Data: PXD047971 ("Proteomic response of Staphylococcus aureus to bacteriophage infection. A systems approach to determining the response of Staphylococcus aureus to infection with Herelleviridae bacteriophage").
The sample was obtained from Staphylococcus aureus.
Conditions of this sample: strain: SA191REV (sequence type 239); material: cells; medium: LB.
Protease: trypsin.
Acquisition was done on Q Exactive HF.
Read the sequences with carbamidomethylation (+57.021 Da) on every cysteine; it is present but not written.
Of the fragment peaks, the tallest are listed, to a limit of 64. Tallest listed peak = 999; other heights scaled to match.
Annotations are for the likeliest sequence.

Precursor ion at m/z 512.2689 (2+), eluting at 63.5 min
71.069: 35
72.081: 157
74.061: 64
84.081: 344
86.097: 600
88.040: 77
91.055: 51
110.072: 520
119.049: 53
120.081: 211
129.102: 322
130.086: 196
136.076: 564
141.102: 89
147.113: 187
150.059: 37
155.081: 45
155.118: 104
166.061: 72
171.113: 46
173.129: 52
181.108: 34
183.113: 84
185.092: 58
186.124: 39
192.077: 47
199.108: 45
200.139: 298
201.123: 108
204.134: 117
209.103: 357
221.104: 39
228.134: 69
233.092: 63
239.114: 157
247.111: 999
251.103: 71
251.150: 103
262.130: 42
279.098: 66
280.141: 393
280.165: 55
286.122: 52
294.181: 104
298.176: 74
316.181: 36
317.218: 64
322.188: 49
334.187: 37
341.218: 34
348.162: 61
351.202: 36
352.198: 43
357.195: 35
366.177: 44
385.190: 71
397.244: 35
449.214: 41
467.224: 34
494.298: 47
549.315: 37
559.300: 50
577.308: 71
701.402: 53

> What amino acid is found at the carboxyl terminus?
Methionine, M.

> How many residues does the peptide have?
Its length is 10 residues.

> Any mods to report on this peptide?
Modifications to report: none.

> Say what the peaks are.
72.081 = immonium V; 74.061 = immonium T; 86.097 = immonium L/I; 110.072 = immonium H; 150.059 = y1; 171.113 = int. TP-28; 173.129 = int. SI-28; 181.108 = a2; 183.113 = int. SI-18; 185.092 = int. PS; 199.108 = int. TP; 201.123 = int. SI; 209.103 = b2; 247.111 = y2; 262.130 = b3-18; 280.141 = b3; 280.165 = int. PSI-18; 298.176 = int. PSI; 348.162 = y3; 397.244 = int. PSIV; 549.315 = a6; 559.300 = b6-18; 577.308 = b6

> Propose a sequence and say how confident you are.
  AHAPSIVTPM, high